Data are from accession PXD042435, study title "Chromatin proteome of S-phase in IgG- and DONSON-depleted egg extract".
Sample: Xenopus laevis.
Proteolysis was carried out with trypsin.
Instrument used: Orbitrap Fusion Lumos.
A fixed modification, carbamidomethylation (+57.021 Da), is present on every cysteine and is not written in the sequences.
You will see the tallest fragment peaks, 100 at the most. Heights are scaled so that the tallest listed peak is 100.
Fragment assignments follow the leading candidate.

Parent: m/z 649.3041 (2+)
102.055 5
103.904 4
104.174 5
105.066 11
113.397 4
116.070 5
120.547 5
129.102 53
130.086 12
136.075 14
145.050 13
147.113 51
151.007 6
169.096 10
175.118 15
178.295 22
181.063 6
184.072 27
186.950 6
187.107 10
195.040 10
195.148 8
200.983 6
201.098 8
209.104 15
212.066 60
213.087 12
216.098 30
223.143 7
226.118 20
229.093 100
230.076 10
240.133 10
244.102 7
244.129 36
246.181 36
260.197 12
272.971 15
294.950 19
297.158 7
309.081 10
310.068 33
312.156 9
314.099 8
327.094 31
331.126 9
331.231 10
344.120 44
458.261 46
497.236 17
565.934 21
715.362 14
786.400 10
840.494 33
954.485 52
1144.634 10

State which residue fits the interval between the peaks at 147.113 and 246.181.
Between the peaks lies a gap of 99.068, matching valine (V), for which the residue mass is 99.068.

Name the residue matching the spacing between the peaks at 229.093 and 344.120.
The interval measures 115.027 and matches aspartate (D), residue mass 115.027.

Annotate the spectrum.
147.113 (y1 +K); 246.181 (y2 +V); 458.261 (y4 +PD); 715.362 (y6 +QE); 786.400 (y7 +A); 954.485 (y9 +PA); 229.093 (b2 +NN); 344.120 (b3 +D); 129.102 (y1-H2O); 130.086 (y1-NH3); 212.066 (b2-NH3); 327.094 (b3-NH3); 201.098 (a2); 169.096 (internal-PA); 213.087 (internal-DP); 230.076 (internal-ND); 240.133 (internal-PAA); 312.156 (internal-PDV); 497.236 (internal-PAAQE); 102.055 (imm E)

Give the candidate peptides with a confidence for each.
1. NNDPAAQEPDVK: 0.99